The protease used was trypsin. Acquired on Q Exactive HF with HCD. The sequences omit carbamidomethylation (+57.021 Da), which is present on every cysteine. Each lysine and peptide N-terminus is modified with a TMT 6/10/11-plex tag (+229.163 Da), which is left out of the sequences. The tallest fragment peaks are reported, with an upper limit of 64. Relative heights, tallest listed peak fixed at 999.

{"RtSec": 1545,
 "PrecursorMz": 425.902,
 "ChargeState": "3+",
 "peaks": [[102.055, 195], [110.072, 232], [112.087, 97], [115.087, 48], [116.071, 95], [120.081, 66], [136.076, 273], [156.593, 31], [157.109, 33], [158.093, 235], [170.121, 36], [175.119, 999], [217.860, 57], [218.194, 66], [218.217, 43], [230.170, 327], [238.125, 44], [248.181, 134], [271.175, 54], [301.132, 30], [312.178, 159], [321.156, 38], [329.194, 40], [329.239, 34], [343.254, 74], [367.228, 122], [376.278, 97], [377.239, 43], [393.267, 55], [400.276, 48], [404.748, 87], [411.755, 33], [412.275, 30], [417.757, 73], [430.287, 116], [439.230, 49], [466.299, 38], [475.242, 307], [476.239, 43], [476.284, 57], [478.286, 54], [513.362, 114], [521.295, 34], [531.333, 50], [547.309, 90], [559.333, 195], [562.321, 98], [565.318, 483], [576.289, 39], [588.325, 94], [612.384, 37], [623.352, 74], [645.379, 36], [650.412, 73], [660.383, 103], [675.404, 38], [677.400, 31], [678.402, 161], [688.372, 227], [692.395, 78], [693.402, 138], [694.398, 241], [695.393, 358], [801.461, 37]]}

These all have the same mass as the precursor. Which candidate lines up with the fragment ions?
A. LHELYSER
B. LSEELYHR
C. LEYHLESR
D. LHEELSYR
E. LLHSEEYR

LSEELYHR, listed as B. Matched b and y ions by option: 2 for A, 11 for B, 2 for C, 2 for D and 2 for E.

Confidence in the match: high
Fragment annotation:
  175.119 y1
  230.170 cleaved tag
  475.242 y3
  136.076 Imm-Y
  158.093 y1-NH3
  110.072 Imm-H
  688.372 b4
  559.333 b3
  102.055 Imm-E
  312.178 y2
  430.287 b2
  112.087 Imm-R-NH3
  588.325 y4
  343.254 b1
  531.333 a3
  238.125 y3^2
  801.461 b5
  157.109 y1-H2O
  156.593 y2^2
  412.275 b2-H2O
  301.132 int YH